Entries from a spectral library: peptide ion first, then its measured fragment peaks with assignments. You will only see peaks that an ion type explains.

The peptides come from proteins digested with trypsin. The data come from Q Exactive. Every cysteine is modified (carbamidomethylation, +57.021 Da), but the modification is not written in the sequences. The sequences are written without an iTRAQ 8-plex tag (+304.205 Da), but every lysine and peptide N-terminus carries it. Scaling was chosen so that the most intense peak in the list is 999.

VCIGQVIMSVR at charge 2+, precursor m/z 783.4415
175.119: 545 = y1
274.187: 60 = y2
285.156: 53 = int GQV
299.171: 61 = int IGQ
376.280: 232 = a1
404.277: 760 = b1
475.234: 60 = y4-NH3
536.307: 68 = a2
564.304: 289 = b2
862.466: 227 = b5
889.489: 515 = y8
961.540: 169 = b6
1002.566: 237 = y9
1162.608: 999 = y10
Certainty: firm

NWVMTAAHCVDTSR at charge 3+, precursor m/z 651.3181
104.053: 150 = Imm-M
110.072: 999 = Imm-H
155.081: 42 = int TA-H2O
158.093: 47 = y1-NH3
159.092: 353 = Imm-W
173.092: 46 = int TA
175.119: 229 = y1
181.108: 45 = int AH-CO
209.103: 70 = int AH
245.125: 41 = y2-NH3
298.096: 59 = int HC
305.209: 70 = tag ion
363.198: 348 = y3
419.251: 435 = b1
437.695: 160 = y7++
478.224: 83 = y4
577.297: 130 = y5
605.330: 514 = b2
676.401: 55 = a3
704.398: 281 = b3
737.323: 408 = y6
835.439: 124 = b4
874.381: 205 = y7
918.473: 48 = b5-H2O
936.487: 48 = b5
945.418: 134 = y8
1007.516: 50 = b6
1016.458: 100 = y9
1078.564: 87 = b7
1117.505: 94 = y10
1248.540: 95 = y11
Certainty: firm